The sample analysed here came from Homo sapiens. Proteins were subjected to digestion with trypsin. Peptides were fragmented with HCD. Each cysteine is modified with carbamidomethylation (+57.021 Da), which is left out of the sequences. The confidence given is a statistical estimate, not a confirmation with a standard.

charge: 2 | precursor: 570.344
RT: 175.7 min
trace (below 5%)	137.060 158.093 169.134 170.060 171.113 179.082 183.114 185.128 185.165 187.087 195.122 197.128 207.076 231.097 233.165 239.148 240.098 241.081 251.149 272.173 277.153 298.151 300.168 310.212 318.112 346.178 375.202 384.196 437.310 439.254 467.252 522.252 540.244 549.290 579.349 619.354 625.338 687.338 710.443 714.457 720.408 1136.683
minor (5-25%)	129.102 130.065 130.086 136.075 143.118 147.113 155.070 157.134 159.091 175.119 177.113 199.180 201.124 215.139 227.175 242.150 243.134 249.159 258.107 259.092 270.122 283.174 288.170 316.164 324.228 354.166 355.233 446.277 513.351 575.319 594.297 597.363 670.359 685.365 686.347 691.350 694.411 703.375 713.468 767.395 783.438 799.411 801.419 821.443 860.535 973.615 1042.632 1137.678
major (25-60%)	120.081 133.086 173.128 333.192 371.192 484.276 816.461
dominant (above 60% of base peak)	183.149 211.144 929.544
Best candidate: PLLIQELWK 99%
Molecular formula: C56H90N12O13
Matched intensity: 59%
Protein's organism: Homo sapiens
Precursor neutral mass: 1138.673 Da
Residues whose order the peaks leave open: none
Annotation: 129.102 y1-H2O+, 130.086 y1-NH3+, 147.113 y1+, 159.091 imm(W), 183.149 a2+, 199.180 LL-CO internal, 211.144 b2+, 215.139 EL-CO internal, 227.175 LL internal, 240.098 QE-H2O internal, 242.150 IQ internal, 243.134 EL internal, 258.107 QE internal, 272.173 LW-CO internal, 300.168 LW internal, 316.164 y2-NH3+, 324.228 b3+, 333.192 y2+, 355.233 LIQ internal, 371.192 IQE internal, 437.310 b4+, 446.277 y3+, 484.276 LIQE internal, 575.319 y4+, 685.365 y5-H2O+, 686.347 y5-NH3+, 694.411 b6+, 703.375 y5+, 816.461 y6+, 929.544 y7+, 1042.632 y8+